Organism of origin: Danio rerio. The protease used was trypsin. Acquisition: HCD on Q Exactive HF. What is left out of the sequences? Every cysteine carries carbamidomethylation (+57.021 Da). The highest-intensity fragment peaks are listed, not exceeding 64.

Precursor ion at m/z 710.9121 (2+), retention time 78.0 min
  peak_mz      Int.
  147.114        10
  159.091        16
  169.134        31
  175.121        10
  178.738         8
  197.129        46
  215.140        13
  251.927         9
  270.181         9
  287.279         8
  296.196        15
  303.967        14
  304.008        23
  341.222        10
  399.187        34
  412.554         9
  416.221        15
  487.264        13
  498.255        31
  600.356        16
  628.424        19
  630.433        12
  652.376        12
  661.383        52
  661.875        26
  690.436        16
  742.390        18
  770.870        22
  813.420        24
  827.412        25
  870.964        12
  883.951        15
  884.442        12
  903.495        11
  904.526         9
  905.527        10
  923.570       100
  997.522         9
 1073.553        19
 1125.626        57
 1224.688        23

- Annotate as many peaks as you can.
  y1 +R: 175.121
y4 +GSP: 416.221
y5 +A: 487.264
y6 +L: 600.356
y9 +PLL: 923.570
y11 +SD: 1125.626
y12 +V: 1224.688
y13++ +P: 661.383
b2 +VP: 197.129
b3 +V: 296.196
b5 +SD: 498.255
y13-H2O++: 652.376
a2: 169.134
internal-PVSD: 399.187

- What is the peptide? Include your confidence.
  #1 VPVSDPLLLAGSPR (near certain, 99%)

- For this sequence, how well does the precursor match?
  Theoretical m/z = 710.9116, thus error = +0.8 ppm.

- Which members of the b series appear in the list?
  b2, b3 and b5.

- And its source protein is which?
  Potassium voltage-gated channel subfamily B member 2 (kcnb2a, A0A8M2BAM8), residues 718 to 731.

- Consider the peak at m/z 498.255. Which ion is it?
  The ion b5 gives the peak at m/z 498.255; it corresponds to the first 5 residues (VPVSD), charge 1+.